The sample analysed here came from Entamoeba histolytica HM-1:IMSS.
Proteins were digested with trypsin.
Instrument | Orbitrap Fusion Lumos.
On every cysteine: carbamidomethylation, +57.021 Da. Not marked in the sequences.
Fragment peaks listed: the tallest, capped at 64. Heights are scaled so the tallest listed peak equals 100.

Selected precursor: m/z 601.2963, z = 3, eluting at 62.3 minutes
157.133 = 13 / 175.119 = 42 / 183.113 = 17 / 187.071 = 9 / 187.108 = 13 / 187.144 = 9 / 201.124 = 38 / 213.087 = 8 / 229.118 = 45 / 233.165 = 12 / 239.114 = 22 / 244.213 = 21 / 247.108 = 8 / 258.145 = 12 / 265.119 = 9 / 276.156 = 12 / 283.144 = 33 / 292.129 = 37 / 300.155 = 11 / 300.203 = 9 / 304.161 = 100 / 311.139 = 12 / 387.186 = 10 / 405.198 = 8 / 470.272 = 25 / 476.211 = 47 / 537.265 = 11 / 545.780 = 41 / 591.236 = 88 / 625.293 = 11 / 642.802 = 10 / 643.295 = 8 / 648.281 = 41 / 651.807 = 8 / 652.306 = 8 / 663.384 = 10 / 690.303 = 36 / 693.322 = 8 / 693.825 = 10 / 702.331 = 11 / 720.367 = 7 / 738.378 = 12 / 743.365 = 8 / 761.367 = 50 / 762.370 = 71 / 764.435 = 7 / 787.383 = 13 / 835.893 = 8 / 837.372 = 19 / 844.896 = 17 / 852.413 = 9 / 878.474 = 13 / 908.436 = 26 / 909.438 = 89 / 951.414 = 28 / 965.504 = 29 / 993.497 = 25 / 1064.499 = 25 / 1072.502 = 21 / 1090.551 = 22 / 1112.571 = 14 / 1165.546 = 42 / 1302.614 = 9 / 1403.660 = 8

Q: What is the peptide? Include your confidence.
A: IDAVTHTLNFVDGDER (confidence 99%)

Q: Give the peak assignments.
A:
y1: 175.119
y2: 304.161
y4: 476.211
y5: 591.236
y6: 690.303
y7: 837.372
y8: 951.414
y9: 1064.499
y10: 1165.546
y11: 1302.614
y11(2+): 651.807
y12: 1403.660
y12(2+): 702.331
y14(2+): 787.383
y15(2+): 844.896
b2: 229.118
b3: 300.155
b7: 738.378
b9: 965.504
b10: 1112.571
y11-H2O(2+): 642.802
y11-NH3(2+): 643.295
y12-H2O(2+): 693.322
y15-H2O(2+): 835.893
b7-H2O: 720.367
a2: 201.124
int(DA): 187.071
int(TH): 239.114
int(DAVT): 387.186
y11(2+) M+1: 652.306
y12-H2O(2+) M+1: 693.825

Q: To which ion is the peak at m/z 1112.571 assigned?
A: You are looking at b10 at m/z 1112.571, which corresponds to the first 10 residues (IDAVTHTLNF), charge 1+.